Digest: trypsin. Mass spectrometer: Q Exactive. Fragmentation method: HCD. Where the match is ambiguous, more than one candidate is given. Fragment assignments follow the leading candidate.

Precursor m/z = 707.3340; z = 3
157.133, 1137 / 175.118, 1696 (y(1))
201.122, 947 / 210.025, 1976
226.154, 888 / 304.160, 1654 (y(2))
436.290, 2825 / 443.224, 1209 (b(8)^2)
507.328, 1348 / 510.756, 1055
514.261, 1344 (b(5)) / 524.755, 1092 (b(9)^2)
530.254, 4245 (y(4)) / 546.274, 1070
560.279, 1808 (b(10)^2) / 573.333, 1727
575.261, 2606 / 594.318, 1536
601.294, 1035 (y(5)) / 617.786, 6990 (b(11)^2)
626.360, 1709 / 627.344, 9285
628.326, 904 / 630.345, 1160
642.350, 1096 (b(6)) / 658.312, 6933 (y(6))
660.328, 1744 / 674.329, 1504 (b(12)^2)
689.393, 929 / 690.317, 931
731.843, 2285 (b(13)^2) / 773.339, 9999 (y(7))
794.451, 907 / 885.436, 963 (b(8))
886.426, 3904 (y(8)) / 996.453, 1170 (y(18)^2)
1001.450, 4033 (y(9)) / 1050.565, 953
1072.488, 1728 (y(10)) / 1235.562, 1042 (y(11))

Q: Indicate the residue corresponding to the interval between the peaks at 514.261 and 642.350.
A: Difference 128.089, in line with lysine (K) (residue mass 128.095).

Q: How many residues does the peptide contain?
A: Residues: 19.

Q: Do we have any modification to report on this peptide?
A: Negative.

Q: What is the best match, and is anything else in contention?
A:
1. KGQAEKQDYADIDGAPEER: 99%

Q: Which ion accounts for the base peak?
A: That's y(7) at m/z 773.339, in other words the last 7 residues (DGAPEER), charge 1+.

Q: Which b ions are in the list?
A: b5, b6, b8, b9, b10, b11, b12 and b13.